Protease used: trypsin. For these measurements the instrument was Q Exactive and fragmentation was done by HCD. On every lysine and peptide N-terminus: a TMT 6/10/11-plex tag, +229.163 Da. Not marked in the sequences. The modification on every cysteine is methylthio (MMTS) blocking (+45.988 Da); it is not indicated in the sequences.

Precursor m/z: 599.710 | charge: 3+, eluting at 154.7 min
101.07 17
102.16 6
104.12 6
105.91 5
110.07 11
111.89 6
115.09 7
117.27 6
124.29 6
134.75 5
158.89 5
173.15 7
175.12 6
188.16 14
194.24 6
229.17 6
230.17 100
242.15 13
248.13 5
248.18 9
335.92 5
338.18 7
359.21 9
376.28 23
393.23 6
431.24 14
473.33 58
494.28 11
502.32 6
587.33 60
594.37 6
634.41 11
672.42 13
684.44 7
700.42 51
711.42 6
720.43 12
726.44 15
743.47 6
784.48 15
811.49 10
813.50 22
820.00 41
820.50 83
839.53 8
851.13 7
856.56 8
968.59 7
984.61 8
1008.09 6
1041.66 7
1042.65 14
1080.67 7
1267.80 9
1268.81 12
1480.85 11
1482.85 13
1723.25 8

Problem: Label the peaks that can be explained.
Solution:
376.28,y(1) +K
473.33,y(2) +P
743.47,y(4) +NR
856.56,y(5) +L
984.61,y(6) +Q
1267.80,y(9) +GLI
634.41,y(9)^2
431.24,b(3) +GGS
587.33,b(5) +VG
700.42,b(6) +L
813.50,b(7) +I
711.42,b(12)^2
726.44,y(4)-NH3
839.53,y(5)-NH3
1080.67,y(7)-NH3
672.42,a(6)
101.07,Q immonium
230.17,intact tag
1268.81,y(9) isotope

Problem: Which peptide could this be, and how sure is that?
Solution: GGSVGLIQLNRPK
Confidence: secure, 99%

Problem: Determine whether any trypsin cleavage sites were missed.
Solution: None present.